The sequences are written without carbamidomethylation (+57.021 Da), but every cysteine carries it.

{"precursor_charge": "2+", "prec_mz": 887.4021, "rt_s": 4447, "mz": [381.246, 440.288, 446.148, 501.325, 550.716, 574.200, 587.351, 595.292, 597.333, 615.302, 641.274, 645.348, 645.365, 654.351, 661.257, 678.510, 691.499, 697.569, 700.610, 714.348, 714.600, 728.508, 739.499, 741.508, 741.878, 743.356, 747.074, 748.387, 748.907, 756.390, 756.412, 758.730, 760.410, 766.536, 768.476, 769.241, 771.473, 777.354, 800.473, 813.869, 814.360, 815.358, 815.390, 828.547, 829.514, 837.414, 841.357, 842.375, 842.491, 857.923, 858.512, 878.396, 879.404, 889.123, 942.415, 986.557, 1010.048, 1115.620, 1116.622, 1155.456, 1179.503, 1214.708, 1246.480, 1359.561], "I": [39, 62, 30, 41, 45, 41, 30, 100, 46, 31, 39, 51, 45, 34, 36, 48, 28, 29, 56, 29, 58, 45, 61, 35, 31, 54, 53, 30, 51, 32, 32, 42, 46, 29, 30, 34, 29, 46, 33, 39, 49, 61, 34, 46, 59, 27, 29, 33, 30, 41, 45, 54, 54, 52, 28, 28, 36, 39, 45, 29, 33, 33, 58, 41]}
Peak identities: y(4) (595.292) | y(6) (841.357) | y(7) (942.415) | y(10) (1246.480) | y(11) (1359.561) | y(14) 2+ (813.869) | b(11) (1179.503) | b(6)-H2O (597.333) | b(7)-H2O (654.351) | precursor-H2O 2+ (878.396)
Likeliest peptide: FPGLISGCTMDWFSR
Certainty: good, 90%
Alternative assignments: none in contention
Modifications: only the fixed ones | Mass error: -6.6 ppm | Bonds covered: 6 of 14 | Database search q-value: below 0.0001 | Order taken from the database: P2-L4, S6-C8, M10-D11, W12-R15

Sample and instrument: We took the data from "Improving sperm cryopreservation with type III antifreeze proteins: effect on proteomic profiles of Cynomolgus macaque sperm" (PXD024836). Experimental condition: organism: Macaca fascicularis; material: sperm. Protein digestion was performed with trypsin. MS/MS acquired on timsTOF Pro.